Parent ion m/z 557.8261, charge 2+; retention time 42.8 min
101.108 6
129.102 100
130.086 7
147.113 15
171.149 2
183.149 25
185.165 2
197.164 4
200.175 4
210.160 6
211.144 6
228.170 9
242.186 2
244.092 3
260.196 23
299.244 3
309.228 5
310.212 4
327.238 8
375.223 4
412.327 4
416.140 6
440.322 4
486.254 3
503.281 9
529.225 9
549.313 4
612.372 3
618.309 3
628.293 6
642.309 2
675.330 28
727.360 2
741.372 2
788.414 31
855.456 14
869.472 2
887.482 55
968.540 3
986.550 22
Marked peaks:
147.113  y1
260.196  y2
375.223  y3
503.281  y4
618.309  y5
675.330  y6
788.414  y7
887.482  y8
986.550  y9
228.170  b2
327.238  b3
440.322  b4
612.372  b6
855.456  b8
968.540  b9
129.102  y1-H2O
130.086  y1-NH3
242.186  y2-H2O
486.254  y4-NH3
869.472  y8-H2O
210.160  b2-H2O
211.144  b2-NH3
309.228  b3-H2O
310.212  b3-NH3
101.108  a1
200.175  a2
299.244  a3
412.327  a4
549.313  prec-NH3^2+
244.092  int(DQ)
416.140  int(GDQD)
Proposed sequence: KVVLGDQDLK
Confidence: 0.99
Modified residues: none
Calculated mass: 1113.6394 Da
Mass error: -1.5 ppm
Intensity explained: 88%
Backbone bonds with an ion: 9 of 9
Source protein: Factor VII-activating protease (HABP2, Q14520)
Position in protein: 372-381

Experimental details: Sample source (organism): Homo sapiens. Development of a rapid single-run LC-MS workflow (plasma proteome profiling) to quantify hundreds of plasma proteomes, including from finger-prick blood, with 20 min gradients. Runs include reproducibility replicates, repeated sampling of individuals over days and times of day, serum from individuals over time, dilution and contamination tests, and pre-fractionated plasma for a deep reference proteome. Recorded for this sample: extract: depleted plasma, basic reversed-phase peptide fraction; fraction: 3. The experiment used HCD for fragmentation.